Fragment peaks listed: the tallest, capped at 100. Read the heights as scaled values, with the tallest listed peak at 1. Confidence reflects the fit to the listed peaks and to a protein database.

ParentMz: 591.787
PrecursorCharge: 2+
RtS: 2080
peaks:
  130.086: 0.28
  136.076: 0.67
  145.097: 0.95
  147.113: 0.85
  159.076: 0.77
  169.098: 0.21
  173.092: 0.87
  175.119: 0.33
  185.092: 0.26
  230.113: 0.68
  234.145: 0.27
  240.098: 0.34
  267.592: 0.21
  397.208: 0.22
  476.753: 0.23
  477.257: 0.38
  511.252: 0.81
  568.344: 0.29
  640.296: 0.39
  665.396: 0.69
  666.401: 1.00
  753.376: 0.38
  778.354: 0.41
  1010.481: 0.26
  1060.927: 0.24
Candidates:
  TAEQLENYSK: 99%
Chemical formula: C50H79N13O20
Calculated mass: 1181.5564 Da
Share of listed intensity explained: 50%
Backbone bonds with an ion: 7 of 9
Measured neutral mass: 1181.559 Da
Stretches of unproven order: T1-A2, E3-Q4
Matched peaks:
| m/z | ion |
|---|---|
| 147.113 | y1 |
| 234.145 | y2 |
| 397.208 | y3 |
| 511.252 | y4 |
| 640.296 | y5 |
| 753.376 | y6 |
| 1010.481 | y8 |
| 173.092 | b2 |
| 130.086 | y1-17 |
| 145.097 | a2 |
| 136.076 | immonium Y |

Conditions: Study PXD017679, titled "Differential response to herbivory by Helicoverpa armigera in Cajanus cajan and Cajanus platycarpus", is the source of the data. Species: Cajanus cajan. Recorded for this sample: material: leaf. The protein sample was treated with trypsin for digestion. Measured on Q Exactive HF.